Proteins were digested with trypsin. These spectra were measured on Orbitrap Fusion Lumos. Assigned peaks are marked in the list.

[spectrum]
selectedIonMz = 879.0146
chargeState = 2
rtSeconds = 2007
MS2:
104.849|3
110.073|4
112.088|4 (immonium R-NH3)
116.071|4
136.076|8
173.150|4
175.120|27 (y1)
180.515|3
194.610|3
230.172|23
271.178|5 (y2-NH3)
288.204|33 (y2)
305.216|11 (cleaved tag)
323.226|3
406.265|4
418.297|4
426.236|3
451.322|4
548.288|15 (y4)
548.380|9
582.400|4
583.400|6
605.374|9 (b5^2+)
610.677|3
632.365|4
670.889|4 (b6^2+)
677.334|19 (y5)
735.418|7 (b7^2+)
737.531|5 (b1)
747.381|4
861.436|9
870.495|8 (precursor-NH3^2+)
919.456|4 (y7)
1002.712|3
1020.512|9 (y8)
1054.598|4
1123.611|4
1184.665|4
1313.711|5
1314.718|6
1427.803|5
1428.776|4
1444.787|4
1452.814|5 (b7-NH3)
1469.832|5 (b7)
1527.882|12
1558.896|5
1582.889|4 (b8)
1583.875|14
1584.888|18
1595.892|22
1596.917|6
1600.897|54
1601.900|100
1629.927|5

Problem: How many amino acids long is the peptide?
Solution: A total of 9 residues.

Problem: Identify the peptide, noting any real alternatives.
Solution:
* [+304.2071]-K[+304.2071]TLEEMELR, 0.99

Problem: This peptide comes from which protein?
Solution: ERC protein 2 (Erc2, Q6PH08), residues 282 to 290; it is shared, with other genes numbering 1.